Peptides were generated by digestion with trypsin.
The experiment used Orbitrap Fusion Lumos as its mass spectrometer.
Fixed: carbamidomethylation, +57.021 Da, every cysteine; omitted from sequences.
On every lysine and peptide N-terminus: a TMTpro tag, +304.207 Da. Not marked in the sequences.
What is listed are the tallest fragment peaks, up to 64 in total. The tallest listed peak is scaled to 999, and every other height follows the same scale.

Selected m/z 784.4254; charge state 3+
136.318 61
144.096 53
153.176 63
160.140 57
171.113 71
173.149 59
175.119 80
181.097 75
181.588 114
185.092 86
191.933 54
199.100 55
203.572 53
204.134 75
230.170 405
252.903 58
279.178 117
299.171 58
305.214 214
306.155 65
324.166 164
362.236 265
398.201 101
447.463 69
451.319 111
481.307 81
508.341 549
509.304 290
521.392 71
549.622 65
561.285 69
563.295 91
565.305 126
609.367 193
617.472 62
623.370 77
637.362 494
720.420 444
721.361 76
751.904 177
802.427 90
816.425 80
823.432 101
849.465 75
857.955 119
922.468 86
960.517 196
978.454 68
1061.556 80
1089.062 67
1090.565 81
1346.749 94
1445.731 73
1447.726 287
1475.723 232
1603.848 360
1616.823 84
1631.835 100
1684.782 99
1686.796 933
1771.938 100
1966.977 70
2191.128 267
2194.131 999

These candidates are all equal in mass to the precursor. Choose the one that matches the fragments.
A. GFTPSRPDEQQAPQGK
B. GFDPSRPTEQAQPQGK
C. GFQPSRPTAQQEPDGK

C, GFQPSRPTAQQEPDGK. b and y ions matched: 5 for A, 6 for B and 13 for C.

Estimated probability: 0.99
Identified fragments: 305.214 is whole tag | 362.236 is b1 | 398.201 is PTAQ internal | 451.319 is y1 | 481.307 is a2 | 508.341 is y2 | 509.304 is b2 | 609.367 is a3 | 623.370 is y3 | 637.362 is b3 | 720.420 is y4 | 751.904 is b11++ | 816.425 is b12++ | 849.465 is y5 | 857.955 is y13++ | 922.468 is b14++ | 960.517 is b6-NH3 | 1603.848 is a12 | 1631.835 is b12